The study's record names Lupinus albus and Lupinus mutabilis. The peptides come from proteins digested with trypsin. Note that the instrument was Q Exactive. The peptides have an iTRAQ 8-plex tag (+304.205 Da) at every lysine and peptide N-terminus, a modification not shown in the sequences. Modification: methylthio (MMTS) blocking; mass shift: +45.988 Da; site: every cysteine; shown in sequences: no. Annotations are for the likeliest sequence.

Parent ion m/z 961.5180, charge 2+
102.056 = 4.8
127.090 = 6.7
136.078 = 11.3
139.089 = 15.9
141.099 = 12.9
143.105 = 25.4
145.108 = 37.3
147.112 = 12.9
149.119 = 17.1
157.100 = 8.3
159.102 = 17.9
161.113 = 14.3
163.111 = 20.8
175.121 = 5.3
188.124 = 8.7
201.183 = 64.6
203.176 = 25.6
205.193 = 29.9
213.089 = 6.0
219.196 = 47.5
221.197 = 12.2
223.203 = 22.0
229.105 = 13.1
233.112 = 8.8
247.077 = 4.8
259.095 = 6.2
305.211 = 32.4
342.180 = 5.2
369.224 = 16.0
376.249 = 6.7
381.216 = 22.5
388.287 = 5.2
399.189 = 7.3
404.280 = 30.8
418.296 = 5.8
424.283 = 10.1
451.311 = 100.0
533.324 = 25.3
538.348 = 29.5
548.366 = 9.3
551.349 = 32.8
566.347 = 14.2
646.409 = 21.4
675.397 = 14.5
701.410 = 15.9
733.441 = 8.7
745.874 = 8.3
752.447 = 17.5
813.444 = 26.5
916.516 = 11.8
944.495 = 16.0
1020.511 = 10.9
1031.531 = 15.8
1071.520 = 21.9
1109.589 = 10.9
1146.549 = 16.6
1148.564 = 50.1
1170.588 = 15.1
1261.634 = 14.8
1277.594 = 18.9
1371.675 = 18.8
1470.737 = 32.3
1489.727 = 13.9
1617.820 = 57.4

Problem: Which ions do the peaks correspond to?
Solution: [(451.311, "y1 +K"), (566.347, "y2 +D"), (752.447, "y4 +SV"), (1109.589, "y7 +EEV"), (1371.675, "y9 +FN(deam)"), (1470.737, "y10 +V"), (551.349, "b2 +FV"), (813.444, "b4 +FN(deam)"), (1071.520, "b6 +EE"), (1170.588, "b7 +V"), (533.324, "b2-H2O"), (424.283, "a1"), (305.211, "whole tag")]

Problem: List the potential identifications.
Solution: FVFN(deam)EEVSVDK (prob. 0.98)

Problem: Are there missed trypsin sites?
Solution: None present.

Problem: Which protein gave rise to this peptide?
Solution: Protein disulfide-isomerase (LLUT_LOCUS5140, A0AAV1W450, Lupinus luteus), residues 398 to 408.

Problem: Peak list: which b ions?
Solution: b2, b4, b6 and b7.